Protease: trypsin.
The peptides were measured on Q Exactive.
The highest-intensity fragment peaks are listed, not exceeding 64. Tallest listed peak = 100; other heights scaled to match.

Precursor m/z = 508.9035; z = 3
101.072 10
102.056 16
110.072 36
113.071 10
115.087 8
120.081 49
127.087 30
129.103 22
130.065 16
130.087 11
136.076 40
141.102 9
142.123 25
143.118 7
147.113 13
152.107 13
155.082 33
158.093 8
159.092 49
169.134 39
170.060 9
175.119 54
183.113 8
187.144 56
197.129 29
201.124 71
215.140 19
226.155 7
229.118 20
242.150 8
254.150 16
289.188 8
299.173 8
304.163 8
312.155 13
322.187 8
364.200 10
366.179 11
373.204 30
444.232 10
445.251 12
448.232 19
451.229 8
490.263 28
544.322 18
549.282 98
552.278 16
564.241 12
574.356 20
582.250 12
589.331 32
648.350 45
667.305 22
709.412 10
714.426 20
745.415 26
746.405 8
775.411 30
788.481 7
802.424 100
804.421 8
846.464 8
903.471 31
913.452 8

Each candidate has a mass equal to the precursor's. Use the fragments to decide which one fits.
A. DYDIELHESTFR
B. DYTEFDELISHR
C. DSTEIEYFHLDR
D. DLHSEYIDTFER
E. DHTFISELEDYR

D

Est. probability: 0.99
Peak identities:
y(1) 175.119
y(2) 304.163
y(3) 451.229
y(4) 552.278
y(5) 667.305
b(2) 229.118
b(3) 366.179
b(5) 582.250
y(1)-NH3 158.093
b(5)-H2O 564.241
a(2) 201.124
immonium E 102.056
immonium H 110.072
immonium F 120.081
immonium Y 136.076